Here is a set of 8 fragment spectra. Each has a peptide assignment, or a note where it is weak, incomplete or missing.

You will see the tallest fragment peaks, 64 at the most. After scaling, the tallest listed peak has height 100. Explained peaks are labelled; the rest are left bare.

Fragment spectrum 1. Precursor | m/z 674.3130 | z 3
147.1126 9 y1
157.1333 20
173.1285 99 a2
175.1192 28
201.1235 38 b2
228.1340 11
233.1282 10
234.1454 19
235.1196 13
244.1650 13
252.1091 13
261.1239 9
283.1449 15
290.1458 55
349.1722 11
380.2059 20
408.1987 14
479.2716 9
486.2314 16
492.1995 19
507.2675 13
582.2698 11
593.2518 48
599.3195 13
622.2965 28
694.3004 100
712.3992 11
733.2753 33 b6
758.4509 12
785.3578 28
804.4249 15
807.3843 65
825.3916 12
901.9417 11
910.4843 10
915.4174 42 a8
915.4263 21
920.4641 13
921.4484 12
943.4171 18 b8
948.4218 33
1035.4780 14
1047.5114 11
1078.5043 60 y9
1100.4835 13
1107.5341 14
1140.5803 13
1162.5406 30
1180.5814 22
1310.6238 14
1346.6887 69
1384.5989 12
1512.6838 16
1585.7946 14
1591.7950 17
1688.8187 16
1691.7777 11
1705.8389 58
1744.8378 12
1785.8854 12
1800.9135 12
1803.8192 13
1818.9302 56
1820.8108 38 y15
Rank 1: TVEEDHPIPEEVDQAYK with a sodium ion in place of a proton (+21.982 Da); the site is not settled
Reliability: long shot, 30%
Observed mass: 2019.917 Da

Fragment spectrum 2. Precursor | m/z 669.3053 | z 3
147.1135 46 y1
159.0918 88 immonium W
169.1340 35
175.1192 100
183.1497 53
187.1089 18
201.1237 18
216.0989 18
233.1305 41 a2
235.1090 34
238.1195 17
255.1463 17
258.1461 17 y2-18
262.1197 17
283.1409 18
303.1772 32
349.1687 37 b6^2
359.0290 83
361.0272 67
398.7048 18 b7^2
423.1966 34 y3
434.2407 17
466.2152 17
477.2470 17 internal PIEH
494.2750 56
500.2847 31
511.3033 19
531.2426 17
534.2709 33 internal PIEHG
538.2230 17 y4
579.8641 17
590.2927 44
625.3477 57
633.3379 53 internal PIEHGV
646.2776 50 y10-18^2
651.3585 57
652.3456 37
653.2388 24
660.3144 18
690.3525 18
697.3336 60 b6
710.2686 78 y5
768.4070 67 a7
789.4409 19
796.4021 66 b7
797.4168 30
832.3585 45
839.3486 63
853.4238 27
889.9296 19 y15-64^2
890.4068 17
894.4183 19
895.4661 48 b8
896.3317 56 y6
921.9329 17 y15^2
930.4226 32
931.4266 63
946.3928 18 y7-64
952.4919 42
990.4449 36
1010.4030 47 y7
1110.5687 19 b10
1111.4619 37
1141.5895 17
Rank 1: YPIEHGVVTNWD[+57.0215]DM[+15.9949]EK
Reliability: likely, 70%
Alternative assignments: YPIEHGVVTNWDD[+57.0215]M[+15.9949]EK (long shot, 5%)
Localization is not certain.
Observed mass: 2004.894 Da

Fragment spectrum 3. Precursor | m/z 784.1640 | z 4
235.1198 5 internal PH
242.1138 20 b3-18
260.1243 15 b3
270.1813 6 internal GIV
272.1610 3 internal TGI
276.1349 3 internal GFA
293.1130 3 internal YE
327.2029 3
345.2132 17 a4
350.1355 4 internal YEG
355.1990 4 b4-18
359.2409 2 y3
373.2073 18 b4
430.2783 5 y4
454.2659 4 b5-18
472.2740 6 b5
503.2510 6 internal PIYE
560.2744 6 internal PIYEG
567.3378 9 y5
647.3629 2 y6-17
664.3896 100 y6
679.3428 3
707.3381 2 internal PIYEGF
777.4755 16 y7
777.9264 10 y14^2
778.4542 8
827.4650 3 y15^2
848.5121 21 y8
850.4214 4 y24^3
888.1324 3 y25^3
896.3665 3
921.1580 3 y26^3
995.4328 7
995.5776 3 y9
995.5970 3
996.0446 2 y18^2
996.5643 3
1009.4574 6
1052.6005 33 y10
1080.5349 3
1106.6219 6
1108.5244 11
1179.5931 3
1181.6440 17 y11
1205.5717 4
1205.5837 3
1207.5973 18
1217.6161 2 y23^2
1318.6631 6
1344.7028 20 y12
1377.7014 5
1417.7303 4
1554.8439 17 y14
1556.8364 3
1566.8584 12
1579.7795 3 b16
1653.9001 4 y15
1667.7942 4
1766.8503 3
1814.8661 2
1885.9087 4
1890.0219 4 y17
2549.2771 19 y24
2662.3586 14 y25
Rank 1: TTGIVLDS[+27.9949]GDGVTHVVPIYEGFALPHAIAR
Reliability: likely, 80%
Observed mass: 3132.627 Da

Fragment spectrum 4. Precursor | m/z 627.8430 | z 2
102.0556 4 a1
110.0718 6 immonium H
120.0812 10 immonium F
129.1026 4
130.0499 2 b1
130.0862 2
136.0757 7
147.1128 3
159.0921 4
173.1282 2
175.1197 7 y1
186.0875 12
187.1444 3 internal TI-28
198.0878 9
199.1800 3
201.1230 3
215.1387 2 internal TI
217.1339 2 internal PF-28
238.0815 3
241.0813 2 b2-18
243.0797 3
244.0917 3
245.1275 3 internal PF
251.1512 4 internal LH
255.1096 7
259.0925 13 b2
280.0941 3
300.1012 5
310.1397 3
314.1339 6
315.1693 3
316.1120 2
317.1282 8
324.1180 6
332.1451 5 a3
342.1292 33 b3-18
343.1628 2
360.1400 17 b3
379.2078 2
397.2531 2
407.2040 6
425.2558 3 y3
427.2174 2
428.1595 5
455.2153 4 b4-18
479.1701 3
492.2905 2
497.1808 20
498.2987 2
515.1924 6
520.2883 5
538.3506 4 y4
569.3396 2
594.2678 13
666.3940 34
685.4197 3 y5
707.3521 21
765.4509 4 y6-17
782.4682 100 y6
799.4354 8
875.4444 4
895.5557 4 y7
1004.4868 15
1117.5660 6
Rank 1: [+27.9949]-TETIPFLHLR
Reliability: likely, 80%
Alternative assignments: T[+27.9949]ETIPFLHLR (long shot, 10%)
Localization is not certain.
Species: Sordaria macrospora
Observed mass: 1253.671 Da

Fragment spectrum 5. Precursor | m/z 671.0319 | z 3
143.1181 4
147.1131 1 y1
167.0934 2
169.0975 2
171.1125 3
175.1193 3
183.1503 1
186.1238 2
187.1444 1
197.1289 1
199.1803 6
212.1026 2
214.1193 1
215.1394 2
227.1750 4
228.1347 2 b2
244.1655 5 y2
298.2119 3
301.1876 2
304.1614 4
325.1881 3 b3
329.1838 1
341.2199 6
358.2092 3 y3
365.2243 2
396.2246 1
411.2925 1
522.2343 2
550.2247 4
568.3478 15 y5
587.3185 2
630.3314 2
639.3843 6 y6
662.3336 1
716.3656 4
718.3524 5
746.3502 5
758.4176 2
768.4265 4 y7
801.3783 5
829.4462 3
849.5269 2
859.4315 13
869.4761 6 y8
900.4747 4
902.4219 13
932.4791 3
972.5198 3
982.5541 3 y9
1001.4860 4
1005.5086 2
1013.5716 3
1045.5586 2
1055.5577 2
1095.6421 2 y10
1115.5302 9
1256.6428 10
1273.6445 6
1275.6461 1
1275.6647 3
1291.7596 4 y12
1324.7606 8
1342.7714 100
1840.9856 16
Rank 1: [+57.0215]-VAPEEHPVLLTEAPINPK
Reliability: toss-up, 50%
Alternative assignments: VAPEEH[+57.0215]PVLLTEAPINPK (long shot, 10%); VAPE[+57.0215]EHPVLLTEAPINPK (long shot, 5%); VAPEE[+57.0215]HPVLLTEAPINPK (long shot, 5%)
Localization is not certain.
Observed mass: 2010.074 Da

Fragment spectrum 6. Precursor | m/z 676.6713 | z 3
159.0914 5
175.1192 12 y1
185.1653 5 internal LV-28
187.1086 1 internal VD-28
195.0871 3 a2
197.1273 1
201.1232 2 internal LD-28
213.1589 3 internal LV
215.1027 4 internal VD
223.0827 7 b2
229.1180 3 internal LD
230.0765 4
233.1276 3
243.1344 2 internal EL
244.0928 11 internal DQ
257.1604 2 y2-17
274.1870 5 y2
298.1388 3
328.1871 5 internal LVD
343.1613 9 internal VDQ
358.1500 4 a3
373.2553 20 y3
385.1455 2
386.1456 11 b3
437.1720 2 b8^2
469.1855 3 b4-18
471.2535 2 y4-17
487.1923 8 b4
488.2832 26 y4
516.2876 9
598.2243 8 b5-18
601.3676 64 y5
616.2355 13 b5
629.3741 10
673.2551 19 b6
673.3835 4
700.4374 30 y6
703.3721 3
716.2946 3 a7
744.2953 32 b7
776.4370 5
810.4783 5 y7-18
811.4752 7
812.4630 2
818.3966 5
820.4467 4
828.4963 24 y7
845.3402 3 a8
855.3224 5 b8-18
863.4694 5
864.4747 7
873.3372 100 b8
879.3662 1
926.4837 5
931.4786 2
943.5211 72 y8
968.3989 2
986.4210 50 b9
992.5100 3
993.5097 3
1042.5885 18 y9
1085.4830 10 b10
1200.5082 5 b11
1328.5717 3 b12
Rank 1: [+27.9949]-GHYTEGAELVDQVLDVVR
Reliability: very likely, 85%
Error: -1.9 ppm
Intensity explained: 87%
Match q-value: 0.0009
Observed mass: 2026.992 Da
Order taken from the database: G1-H2

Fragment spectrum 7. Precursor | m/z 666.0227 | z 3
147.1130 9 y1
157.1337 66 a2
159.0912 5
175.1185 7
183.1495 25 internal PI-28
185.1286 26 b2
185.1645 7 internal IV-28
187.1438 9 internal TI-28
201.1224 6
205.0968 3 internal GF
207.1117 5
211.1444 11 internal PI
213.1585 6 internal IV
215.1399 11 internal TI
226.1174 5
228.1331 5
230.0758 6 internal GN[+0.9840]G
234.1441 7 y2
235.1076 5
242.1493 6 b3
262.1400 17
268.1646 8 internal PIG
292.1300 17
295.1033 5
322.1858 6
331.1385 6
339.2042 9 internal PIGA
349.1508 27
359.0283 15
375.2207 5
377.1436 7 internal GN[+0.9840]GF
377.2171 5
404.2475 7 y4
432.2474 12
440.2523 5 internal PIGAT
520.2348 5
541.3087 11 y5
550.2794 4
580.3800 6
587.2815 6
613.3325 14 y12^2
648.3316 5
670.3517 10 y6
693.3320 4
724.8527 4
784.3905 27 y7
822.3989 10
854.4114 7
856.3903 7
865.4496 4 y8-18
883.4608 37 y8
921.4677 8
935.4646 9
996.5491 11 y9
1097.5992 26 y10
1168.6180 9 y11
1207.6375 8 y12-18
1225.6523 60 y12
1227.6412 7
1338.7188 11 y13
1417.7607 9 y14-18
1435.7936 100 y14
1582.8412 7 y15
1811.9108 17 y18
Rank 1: ALGN[+0.9840]GFPIGATIVNEHVASK
Reliability: very likely, 90%
Error: +1.9 ppm
Intensity explained: 71%
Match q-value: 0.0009
Species: Sordaria macrospora
Observed mass: 1995.046 Da
Order taken from the database: A1-L2, N4-G5, V17-A18

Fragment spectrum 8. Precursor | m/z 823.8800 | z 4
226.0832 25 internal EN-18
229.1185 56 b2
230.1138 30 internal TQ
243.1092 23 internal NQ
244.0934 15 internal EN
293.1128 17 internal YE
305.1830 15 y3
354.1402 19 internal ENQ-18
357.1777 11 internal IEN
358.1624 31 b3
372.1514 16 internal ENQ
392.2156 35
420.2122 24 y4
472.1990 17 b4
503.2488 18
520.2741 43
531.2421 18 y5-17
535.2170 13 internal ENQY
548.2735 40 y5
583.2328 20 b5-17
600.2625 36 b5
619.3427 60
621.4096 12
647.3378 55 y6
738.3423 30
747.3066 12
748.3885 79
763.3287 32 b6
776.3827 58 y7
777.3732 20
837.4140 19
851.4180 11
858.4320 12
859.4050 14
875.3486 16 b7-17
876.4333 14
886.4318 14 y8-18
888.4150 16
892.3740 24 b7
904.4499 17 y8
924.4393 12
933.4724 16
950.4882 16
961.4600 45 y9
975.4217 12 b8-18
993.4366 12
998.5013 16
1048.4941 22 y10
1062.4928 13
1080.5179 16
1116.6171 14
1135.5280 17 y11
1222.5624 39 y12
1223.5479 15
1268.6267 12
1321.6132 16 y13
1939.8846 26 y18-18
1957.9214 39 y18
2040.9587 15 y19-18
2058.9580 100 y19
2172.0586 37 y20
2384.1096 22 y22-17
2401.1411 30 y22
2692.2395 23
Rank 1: DIENQYETQITQIEHEVSSSGQEVQS[+27.9949]SAK
Reliability: toss-up, 45%
Alternative assignments: DIENQYETQITQIEHEVSSS[+27.9949]GQEVQSSAK (long shot, 30%)
Localization is not certain.
Observed mass: 3291.491 Da

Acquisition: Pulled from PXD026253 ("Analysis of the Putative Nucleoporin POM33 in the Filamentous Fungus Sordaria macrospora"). The biological material was derived from Sordaria macrospora. The digestion used trypsin. Mass spectrometer: Q Exactive HF. Multiply charged fragments may be listed at their singly charged m/z, since the data were charge-deconvoluted.